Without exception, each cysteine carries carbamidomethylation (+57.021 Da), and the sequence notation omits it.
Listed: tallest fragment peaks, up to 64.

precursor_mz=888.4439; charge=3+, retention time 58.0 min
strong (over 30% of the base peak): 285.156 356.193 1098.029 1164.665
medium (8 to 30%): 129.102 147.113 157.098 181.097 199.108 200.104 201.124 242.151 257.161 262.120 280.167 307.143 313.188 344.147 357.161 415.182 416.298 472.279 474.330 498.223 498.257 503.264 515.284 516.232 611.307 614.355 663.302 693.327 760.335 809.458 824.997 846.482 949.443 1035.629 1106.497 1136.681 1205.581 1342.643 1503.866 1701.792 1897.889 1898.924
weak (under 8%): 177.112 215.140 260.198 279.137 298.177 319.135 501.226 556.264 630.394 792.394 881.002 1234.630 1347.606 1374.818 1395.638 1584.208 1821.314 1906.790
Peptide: [Carbamyl]-IQALPTVPVTEEHVGSGLECPVCK 0.99
Chemical formula: C114H187N31O38S2 | Monoisotopic mass: 2662.3095 Da | Precursor error: +0.1 ppm | Cleavages seen: 11 of 23 | Source protein: E3 ubiquitin-protein ligase RNF126 (RNF126, Q9BV68) | Position in protein: 210-233 | Protein's organism: Homo sapiens
Assigned peaks:
129.102 → a1
147.113 → y1
157.098 → b1
181.097 → internal PT-H2O
199.108 → internal PT
200.104 → internal QA
201.124 → internal TV
257.161 → a2
280.167 → internal PTV-H2O
285.156 → b2
298.177 → internal PTV
307.143 → y2
313.188 → internal QAL
356.193 → b3
357.161 → internal CPV
503.264 → y4
516.232 → y9-H2O^2
556.264 → internal PVTEE
663.302 → y5
846.482 → b8-NH3
949.443 → y17^2
1098.029 → y20^2
1106.497 → y10
1205.581 → y11
1897.889 → y17

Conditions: Sample species: Homo sapiens. Sample conditions: clinical group: histologically normal; time: adult; material: monocytes; extract: basic reversed-phase peptide fractionation; method: basic reversed-phase fractionation, LTQ Orbitrap Elite; fraction: 14. Proteolysis was carried out with trypsin. The experiment used HCD for fragmentation.